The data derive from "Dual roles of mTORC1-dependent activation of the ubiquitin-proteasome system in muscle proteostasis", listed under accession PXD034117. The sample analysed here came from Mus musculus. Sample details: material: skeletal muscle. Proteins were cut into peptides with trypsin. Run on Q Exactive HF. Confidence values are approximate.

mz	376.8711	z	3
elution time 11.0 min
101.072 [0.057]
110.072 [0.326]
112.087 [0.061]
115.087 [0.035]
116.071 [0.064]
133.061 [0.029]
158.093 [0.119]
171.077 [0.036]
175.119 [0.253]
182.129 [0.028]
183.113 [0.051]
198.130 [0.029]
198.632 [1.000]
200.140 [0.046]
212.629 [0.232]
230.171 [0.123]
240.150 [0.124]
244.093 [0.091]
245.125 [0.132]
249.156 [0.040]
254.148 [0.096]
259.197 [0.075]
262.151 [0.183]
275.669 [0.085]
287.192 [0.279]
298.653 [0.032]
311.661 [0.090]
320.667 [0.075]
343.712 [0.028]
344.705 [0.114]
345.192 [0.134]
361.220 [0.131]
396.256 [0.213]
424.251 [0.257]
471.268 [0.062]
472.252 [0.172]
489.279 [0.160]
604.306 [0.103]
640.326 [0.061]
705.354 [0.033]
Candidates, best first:
1. (+229.16)-GHTN(+0.98)QVSR (near certain, 99%)
Theoretical neutral mass: 1127.5886 Da
Precursor mass error: +2.5 ppm
Explained intensity: 64%
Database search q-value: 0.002
From protein: WD repeat-containing protein 1 (Wdr1, O88342)
Species: Mus musculus
Observed mass: 1127.591 Da
Identified fragments:
110.072,immonium H
287.192,b1
424.251,b2
175.119,y1
212.629,b2^2+
396.256,a2
262.151,y2
472.252,y4-17
489.279,y4
245.125,y2-17
361.220,y3
230.171,whole tag
158.093,y1-17
604.306,y5
254.148,b3-18^2+
244.093,internal N(+0.98)Q
311.661,b4-18^2+
259.197,a1
320.667,b4^2+
471.268,y4-18
112.087,immonium R-17
640.326,b4
101.072,immonium Q
705.354,y6